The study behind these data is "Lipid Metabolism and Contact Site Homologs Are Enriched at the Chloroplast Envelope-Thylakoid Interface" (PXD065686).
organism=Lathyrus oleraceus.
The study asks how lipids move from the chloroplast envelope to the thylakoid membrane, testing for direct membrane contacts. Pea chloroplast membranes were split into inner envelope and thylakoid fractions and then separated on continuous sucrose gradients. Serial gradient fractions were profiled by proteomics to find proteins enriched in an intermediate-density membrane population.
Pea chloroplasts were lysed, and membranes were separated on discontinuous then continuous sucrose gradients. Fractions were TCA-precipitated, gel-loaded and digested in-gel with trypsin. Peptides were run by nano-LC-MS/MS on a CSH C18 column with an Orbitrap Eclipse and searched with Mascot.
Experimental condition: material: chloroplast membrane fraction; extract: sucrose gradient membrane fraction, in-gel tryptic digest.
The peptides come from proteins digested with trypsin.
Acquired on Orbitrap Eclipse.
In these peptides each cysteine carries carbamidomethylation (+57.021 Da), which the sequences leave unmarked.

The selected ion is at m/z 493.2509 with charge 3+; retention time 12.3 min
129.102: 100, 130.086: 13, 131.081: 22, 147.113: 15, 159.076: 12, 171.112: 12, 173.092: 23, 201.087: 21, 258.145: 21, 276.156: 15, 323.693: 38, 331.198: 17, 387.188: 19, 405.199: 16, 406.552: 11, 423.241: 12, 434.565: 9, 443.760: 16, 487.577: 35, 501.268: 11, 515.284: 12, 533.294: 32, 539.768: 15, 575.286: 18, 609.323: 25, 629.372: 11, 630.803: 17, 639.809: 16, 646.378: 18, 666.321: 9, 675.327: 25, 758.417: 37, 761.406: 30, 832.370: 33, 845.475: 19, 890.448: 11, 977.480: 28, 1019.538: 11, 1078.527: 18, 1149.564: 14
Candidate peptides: {"KAEATSEDLKEEK": "99%"}
Molecular formula: C61H104N16O26
Theoretical neutral mass: 1476.7308 Da
Intensity explained: 74%
Bonds covered: 12 of 12
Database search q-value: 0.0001
Source protein: MAR-binding filament-like protein 1-1 (KIW84_074473, A0A9D4ZZZ5)
Order not shown by the fragments: none
Fragment annotation:
129.102: 100 <y1-H2O+>, 130.086: 13 <y1-NH3+>, 131.081: 22 <?>, 147.113: 15 <y1+>, 159.076: 12 <?>, 171.112: 12 <?>, 173.092: 23 <int AT>, 201.087: 21 <int AE>, 258.145: 21 <y2-H2O+>, 276.156: 15 <y2+>, 323.693: 38 <y5++>, 331.198: 17 <?>, 387.188: 19 <y3-H2O+>, 405.199: 16 <y3+>, 406.552: 11 <?>, 423.241: 12 <?>, 434.565: 9 <?>, 443.760: 16 <?>, 487.577: 35 <p-NH3+++>, 501.268: 11 <b5+>, 515.284: 12 <y4-H2O+>, 533.294: 32 <y4+>, 539.768: 15 <y9++>, 575.286: 18 <y10++>, 609.323: 25 <?>, 629.372: 11 <?>, 630.803: 17 <y11-H2O++>, 639.809: 16 <y11++>, 646.378: 18 <y5+>, 666.321: 9 <b12++>, 675.327: 25 <y12++>, 758.417: 37 <?>, 761.406: 30 <y6+>, 832.370: 33 <b8+>, 845.475: 19 <?>, 890.448: 11 <y7+>, 977.480: 28 <y8+>, 1019.538: 11 <?>, 1078.527: 18 <y9+>, 1149.564: 14 <y10+>